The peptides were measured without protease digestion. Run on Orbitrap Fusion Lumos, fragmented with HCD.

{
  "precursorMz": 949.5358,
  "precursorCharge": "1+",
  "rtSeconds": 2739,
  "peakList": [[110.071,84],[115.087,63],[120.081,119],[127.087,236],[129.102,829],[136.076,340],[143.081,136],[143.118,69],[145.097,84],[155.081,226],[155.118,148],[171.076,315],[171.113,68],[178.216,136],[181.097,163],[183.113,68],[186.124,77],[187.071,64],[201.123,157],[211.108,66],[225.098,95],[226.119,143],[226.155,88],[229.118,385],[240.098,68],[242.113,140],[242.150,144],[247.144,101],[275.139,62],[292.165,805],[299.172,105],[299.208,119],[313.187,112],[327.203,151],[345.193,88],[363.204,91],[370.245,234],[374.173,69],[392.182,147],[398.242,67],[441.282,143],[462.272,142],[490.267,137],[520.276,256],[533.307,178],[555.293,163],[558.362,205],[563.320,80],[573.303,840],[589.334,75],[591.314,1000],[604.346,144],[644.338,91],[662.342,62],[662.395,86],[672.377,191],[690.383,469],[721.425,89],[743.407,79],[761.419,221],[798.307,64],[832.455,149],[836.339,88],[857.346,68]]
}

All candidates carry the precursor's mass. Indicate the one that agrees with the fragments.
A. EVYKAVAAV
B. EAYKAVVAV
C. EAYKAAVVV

A
The matched b and y ions number 9 for A, 3 for B and 1 for C.

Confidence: secure, 99%
Fragment annotation:
| m/z | ion |
|---|---|
| 591.31 | b5 |
| 573.30 | b5-18 |
| 690.38 | b6 |
| 229.12 | b2 |
| 136.08 | immonium Y |
| 520.28 | b4 |
| 370.25 | internal KAVA |
| 761.42 | b7 |
| 558.36 | y6 |
| 672.38 | b6-18 |
| 201.12 | a2 |
| 832.46 | b8 |
| 392.18 | b3 |
| 242.15 | y3-18 |
| 462.27 | internal VYKA |
| 299.21 | internal KAV |
| 313.19 | internal AVAA |
| 363.20 | internal YKA |
| 721.43 | y7 |
| 563.32 | a5 |
| 743.41 | b7-18 |
| 171.11 | y2-18 |